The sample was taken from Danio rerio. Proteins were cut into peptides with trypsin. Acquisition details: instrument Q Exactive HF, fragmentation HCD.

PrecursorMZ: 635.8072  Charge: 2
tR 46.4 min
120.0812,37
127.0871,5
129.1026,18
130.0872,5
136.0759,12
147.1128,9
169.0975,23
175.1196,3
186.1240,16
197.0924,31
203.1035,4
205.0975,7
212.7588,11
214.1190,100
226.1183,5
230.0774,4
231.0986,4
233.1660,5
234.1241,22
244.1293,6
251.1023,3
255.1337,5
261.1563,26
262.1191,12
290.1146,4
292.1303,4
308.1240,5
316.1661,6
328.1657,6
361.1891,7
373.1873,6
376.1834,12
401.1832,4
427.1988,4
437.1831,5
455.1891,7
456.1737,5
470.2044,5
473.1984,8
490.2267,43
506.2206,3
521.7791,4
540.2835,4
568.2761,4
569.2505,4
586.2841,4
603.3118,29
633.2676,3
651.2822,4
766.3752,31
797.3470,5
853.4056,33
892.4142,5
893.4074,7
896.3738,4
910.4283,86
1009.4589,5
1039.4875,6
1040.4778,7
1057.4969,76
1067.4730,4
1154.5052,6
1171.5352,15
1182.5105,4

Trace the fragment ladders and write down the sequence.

Taking the precursor at m/z 635.8072 with its charge of 2+, we get a neutral mass of 1269.600 Da.

y series from the C-terminal end, starting value H2O + H+ (19.018):
y1 147.1128: +128.0950 = K
y2 261.1563: +114.0435 = N
y3 376.1834: +115.0271 = D
y4 490.2267: +114.0433 = N
y5 603.3118: +113.0851 = L/I
y6 766.3752: +163.0634 = Y
y7 853.4056: +87.0304 = S
y8 910.4283: +57.0227 = G
y9 1057.4969: +147.0686 = F
y10 1171.5352: +114.0383 = N
The gap from the last y ion to the whole peptide (MH+) is 99.07, which corresponds to V

The b ladder begins at 1.007 (a proton) and is read from the N-terminus:
b2 214.1190: +213.1117 = a gap (could be G + R, or N + V, in either order)
b3 361.1891: +147.0701 = F

VNFGSYINDNK matches; calculated mass 1269.599 Da. The steps do not tell L from I, so the letters chosen there are not shown by the ladders.

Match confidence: firm, 99%
Peak labels:
120.0812: imm(F)
129.1026: y1-H2O
130.0872: y1-NH3
136.0759: imm(Y)
147.1128: y1
186.1240: a2
197.0924: b2-NH3
205.0975: int FG
214.1190: b2
230.0774: int ND
234.1241: int NF-CO
244.1293: y2-NH3
251.1023: int SY
261.1563: y2
262.1191: int NF
290.1146: int GSY-H2O
292.1303: int FGS
308.1240: int GSY
361.1891: b3
376.1834: y3
401.1832: b4-NH3
473.1984: y4-NH3
490.2267: y4
603.3118: y5
651.2822: b6-NH3
766.3752: y6
853.4056: y7
892.4142: y8-H2O
893.4074: y8-NH3
910.4283: y8
1039.4875: y9-H2O
1040.4778: y9-NH3
1057.4969: y9
1154.5052: y10-NH3
1171.5352: y10